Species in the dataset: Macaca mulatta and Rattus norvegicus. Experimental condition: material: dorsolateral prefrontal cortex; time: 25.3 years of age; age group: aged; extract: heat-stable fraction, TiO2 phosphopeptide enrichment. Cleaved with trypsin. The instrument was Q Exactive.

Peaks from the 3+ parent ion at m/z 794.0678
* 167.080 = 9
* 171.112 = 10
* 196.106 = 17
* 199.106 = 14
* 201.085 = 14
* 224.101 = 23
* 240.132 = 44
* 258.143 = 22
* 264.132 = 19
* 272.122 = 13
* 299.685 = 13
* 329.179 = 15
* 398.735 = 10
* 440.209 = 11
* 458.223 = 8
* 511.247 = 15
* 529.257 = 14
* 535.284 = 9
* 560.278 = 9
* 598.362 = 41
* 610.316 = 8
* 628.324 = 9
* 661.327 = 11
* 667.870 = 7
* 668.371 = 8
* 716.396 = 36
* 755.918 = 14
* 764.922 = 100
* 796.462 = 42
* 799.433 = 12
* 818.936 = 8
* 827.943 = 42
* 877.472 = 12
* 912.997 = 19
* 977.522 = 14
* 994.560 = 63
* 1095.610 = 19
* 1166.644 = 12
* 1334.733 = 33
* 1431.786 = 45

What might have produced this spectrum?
{"GSLAEAVGS(ph)PPPAATPTPTPPTRK": 0.99}

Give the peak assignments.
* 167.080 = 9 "?"
* 171.112 = 10 "internal-AV"
* 196.106 = 17 "?"
* 199.106 = 14 "internal-TP"
* 201.085 = 14 "internal-AE"
* 224.101 = 23 "?"
* 240.132 = 44 "b3-18"
* 258.143 = 22 "b3"
* 264.132 = 19 "?"
* 272.122 = 13 "internal-AEA"
* 299.685 = 13 "y5^2"
* 329.179 = 15 "b4"
* 398.735 = 10 "y7^2"
* 440.209 = 11 "b5-18"
* 458.223 = 8 "b5"
* 511.247 = 15 "b6-18"
* 529.257 = 14 "b6"
* 535.284 = 9 "internal-PPPAAT"
* 560.278 = 9 "?"
* 598.362 = 41 "y5"
* 610.316 = 8 "b7-18"
* 628.324 = 9 "b7"
* 661.327 = 11 "?"
* 667.870 = 7 "y13^2"
* 668.371 = 8 "y13^2 isotope"
* 716.396 = 36 "y14^2"
* 755.918 = 14 "y15-18^2"
* 764.922 = 100 "y15^2"
* 796.462 = 42 "y7"
* 799.433 = 12 "y16-98^2"
* 818.936 = 8 "?"
* 827.943 = 42 "y17-98^2"
* 877.472 = 12 "y18-98^2"
* 912.997 = 19 "y19-98^2"
* 977.522 = 14 "y20-98^2"
* 994.560 = 63 "y9"
* 1095.610 = 19 "y10"
* 1166.644 = 12 "y11"
* 1334.733 = 33 "y13"
* 1431.786 = 45 "y14"

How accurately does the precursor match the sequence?
The calculated m/z equals 794.0685; accordingly, the error equals -0.8 ppm.

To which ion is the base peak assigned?
For m/z 764.922, the assignment is y15^2: the last 15 residues (PPPAATPTPTPPTRK), charge 2+.